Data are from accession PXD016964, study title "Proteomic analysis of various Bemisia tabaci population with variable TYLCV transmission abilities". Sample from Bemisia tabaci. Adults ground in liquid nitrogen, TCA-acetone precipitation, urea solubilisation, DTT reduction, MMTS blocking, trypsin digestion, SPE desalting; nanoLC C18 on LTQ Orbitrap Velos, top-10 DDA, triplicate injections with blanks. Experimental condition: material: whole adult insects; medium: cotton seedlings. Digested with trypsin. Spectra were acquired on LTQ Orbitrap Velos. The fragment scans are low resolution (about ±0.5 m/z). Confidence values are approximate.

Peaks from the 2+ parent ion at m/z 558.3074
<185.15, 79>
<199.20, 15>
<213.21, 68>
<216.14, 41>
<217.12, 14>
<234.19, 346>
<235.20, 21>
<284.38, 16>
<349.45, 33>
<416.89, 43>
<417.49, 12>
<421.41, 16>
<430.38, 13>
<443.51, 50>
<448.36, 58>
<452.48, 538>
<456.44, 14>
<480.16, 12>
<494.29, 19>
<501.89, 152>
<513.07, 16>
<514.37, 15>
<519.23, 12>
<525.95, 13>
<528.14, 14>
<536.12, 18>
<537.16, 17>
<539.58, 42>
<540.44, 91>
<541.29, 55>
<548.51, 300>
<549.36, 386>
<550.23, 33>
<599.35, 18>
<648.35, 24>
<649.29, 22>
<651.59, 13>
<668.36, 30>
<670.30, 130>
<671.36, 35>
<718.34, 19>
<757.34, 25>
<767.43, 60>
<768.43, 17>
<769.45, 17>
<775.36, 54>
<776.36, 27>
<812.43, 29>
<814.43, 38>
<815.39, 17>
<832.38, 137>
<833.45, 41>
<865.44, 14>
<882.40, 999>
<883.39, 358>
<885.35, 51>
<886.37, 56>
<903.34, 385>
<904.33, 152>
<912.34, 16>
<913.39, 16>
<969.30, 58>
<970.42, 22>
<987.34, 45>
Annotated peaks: 234.19 = y2 +SK, 448.36 = y4 +VD, 775.36 = y7 +GNR, 832.38 = y8 +G, 416.89 = y8^2+, 903.34 = y9 +A, 452.48 = y9^2+, 501.89 = y10^2+ +V, 213.21 = b2 +LV, 668.36 = b7, 767.43 = b8 +V, 882.40 = b9 +D, 969.30 = b10 +S, 216.14 = y2-H2O, 757.34 = y7-H2O, 814.43 = y8-H2O, 885.35 = y9-H2O, 886.37 = y9-NH3, 185.15 = a2, 549.36 = p-H2O^2+, 768.43 = b8 isotope, 776.36 = y7 isotope, 833.45 = y8 isotope, 883.39 = b9 isotope, 904.33 = y9 isotope, 970.42 = b10 isotope
Rank 1: LVAGGNRVDSK
P(correct): 90%
PTMs: none
Chemical formula: C46H82N16O16
Theoretical neutral mass: 1114.6095 Da
Mass error: -8.3 ppm
Bond coverage: 8 of 10
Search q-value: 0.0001
Protein match: Aldehyde dehydrogenase domain-containing protein (BEMITA_LOCUS7729, A0A9P0ACI8)
Protein positions: 382-392
Taxon: Bemisia tabaci